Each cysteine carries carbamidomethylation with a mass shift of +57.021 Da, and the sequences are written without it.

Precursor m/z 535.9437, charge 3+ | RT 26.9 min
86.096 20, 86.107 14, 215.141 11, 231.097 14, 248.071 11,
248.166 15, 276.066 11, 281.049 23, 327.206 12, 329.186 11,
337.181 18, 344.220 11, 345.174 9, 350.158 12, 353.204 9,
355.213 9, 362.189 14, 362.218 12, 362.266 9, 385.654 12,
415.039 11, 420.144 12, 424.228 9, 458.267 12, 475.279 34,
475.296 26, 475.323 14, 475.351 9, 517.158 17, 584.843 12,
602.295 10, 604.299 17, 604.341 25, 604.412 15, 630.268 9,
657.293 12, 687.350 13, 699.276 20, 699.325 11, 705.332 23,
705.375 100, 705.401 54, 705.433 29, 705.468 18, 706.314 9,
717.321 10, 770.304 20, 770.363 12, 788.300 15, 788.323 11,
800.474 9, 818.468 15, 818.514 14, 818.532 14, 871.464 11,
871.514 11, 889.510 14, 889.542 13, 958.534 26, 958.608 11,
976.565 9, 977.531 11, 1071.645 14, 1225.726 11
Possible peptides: {"DCSGPLSALTELNTK": "almost certain"}
Formula: C66H112N18O26S; Share of listed intensity explained: 49%; Backbone bonds with an ion: 10 of 14; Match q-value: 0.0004; Measured neutral mass: 1604.809 Da
Assigned peaks:
86.096 20 imm. L/I, 86.107 14 ?, 215.141 11 internal-LT, 231.097 14 internal-TE, 248.071 11 a2,
248.166 15 y2, 276.066 11 b2, 281.049 23 ?, 327.206 12 ?, 329.186 11 internal-LNT,
337.181 18 ?, 344.220 11 ?, 345.174 9 y3-NH3, 350.158 12 ?, 353.204 9 y6^2+,
355.213 9 ?, 362.189 14 ?, 362.218 12 y3, 362.266 9 ?, 385.654 12 ?,
415.039 11 ?, 420.144 12 ?, 424.228 9 ?, 458.267 12 y4-NH3, 475.279 34 ?,
475.296 26 y4, 475.323 14 ?, 475.351 9 ?, 517.158 17 b5, 584.843 12 y11-H2O^2+,
602.295 10 ?, 604.299 17 ?, 604.341 25 y5, 604.412 15 ?, 630.268 9 b6,
657.293 12 ?, 687.350 13 y6-H2O, 699.276 20 b7-H2O, 699.325 11 ?, 705.332 23 ?,
705.375 100 y6, 705.401 54 ?, 705.433 29 ?, 705.468 18 ?, 706.314 9 ?,
717.321 10 b7, 770.304 20 b8-H2O, 770.363 12 ?, 788.300 15 ?, 788.323 11 b8,
800.474 9 y7-H2O, 818.468 15 y7, 818.514 14 ?, 818.532 14 ?, 871.464 11 y8-H2O,
871.514 11 ?, 889.510 14 y8, 889.542 13 ?, 958.534 26 y9-H2O, 958.608 11 ?,
976.565 9 y9, 977.531 11 ?, 1071.645 14 y10-H2O, 1225.726 11 y12-H2O

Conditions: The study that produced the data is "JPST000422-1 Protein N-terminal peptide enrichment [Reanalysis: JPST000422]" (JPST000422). HEK293T lysate in PTS buffer, TrypN digestion, SDB StageTip desalting; SCX HPLC (BioIEX) KCl gradient at pH 2.6, 1-min fractions; C18 nanoLC-MS/MS on Orbitrap Fusion Lumos, HCD top10. The sample: run type: fraction series; organism: Homo sapiens; strain: HEK293T; material: cells; extract: TrypN digest, SCX salt gradient fractionation; fraction: SCX fraction 16. Peptides were produced with trypsin as the protease. Acquisition instrument: Orbitrap Fusion Lumos.